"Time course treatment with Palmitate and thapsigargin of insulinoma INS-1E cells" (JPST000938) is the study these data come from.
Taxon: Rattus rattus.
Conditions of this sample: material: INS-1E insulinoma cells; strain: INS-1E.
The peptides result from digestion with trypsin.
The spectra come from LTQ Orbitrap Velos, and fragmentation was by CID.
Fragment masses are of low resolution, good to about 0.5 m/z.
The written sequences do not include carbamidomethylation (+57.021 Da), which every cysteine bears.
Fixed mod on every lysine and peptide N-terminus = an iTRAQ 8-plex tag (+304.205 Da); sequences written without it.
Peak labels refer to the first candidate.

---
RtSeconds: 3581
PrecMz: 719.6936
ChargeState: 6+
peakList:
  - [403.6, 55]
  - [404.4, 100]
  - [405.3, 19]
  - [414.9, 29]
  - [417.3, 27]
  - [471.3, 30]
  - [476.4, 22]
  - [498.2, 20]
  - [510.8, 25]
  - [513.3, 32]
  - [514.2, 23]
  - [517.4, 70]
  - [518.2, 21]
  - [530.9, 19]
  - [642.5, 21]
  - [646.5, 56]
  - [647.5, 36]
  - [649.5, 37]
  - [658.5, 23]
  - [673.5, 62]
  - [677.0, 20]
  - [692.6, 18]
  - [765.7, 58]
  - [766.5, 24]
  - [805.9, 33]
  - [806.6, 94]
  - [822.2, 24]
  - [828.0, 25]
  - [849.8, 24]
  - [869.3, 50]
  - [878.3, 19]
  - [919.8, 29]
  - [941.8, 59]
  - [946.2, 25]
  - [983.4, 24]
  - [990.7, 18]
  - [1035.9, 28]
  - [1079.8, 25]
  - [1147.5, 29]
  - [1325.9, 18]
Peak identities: 403.6 y3 +LDR, 1147.5 y17^2, 765.7 y17^3, 822.2 y19^3 +GI, 1079.8 y27^3, 404.4 b1 +V, 517.4 b2 +L, 646.5 b3 +E, 806.6 b4 +C, 990.7 b6 +LA, 692.6 y6-18, 405.3 b1 13C
Top candidate: VLECLASGIVM(+15.99)PDGSGIYDPCEKEATDAIGHLDR
Certainty: high
Modifications: oxidation on M11
Molecular formula: C170[13C]14H298N48[15N]2O62S3
Theoretical neutral mass: 4312.1275 Da
Error: -2.2 ppm
Intensity explained: 41%
Source protein: Interleukin enhancer-binding factor 3 (Ilf3, Q9JIL3)
Measured neutral mass: 4312.118 Da
Order not fixed by the main ion series: L5-A6, G8-S15, G16-I17, Y18-H31, L32-R34